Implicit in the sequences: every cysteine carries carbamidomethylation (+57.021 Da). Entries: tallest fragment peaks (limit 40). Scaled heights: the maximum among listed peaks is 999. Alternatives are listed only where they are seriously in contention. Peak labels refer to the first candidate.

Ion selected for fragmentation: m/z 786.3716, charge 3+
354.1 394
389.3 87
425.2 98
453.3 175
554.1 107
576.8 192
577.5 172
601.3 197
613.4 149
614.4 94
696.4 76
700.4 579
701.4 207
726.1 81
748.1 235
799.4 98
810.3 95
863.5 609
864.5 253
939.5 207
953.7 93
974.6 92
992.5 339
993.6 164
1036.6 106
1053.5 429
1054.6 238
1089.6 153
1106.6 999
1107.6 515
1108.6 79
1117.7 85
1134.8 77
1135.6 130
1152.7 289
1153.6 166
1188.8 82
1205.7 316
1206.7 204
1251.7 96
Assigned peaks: b3 (354.1) | y3 (389.3) | a4 (425.2) | b4 (453.3) | y9 2+ (554.1) | b10 2+ (576.8) | y5 (613.4) | b6 (696.4) | y6 (700.4) | y6 iso1 (701.4) | b13 2+ (748.1) | b7 (810.3) | y7 (863.5) | y7 iso1 (864.5) | b8 (939.5) | y8-H2O (974.6) | y8 (992.5) | y8 iso1 (993.6) | b9-NH3 (1036.6) | b9 (1053.5) | b9 iso1 (1054.6) | y9-NH3 (1089.6) | y9 (1106.6) | y9 iso1 (1107.6) | b10-H2O (1134.8) | b10 (1152.7) | b10 iso1 (1153.6) | y10 (1205.7) | y10 iso1 (1206.7) | b11 (1251.7)
Best candidate: (-17.03)-QNQVKDNENVVNEYSSHLEK
Estimated probability: 0.99
Modifications: cyclisation to pyroglutamate on the N-terminus
Formula: C99H153N29O38
Precursor mass error: -0.1 ppm
Intensity explained: 87%
Bonds covered: 13 of 19
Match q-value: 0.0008
Observed mass: 2356.093 Da
Order taken from the database: Q1-Q3, K5-D6, S16-H17, L18-K20

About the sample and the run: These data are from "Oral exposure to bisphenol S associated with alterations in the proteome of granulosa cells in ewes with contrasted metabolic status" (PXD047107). The sample was sourced from Ovis aries. Recorded for this sample: strain: Ile-de-France; material: granulosa cells from preovulatory follicles; fraction: gel band 2. Protein cleavage by trypsin. MS/MS acquired on LTQ Orbitrap Velos. Expect fragment mass errors of up to 0.5 m/z.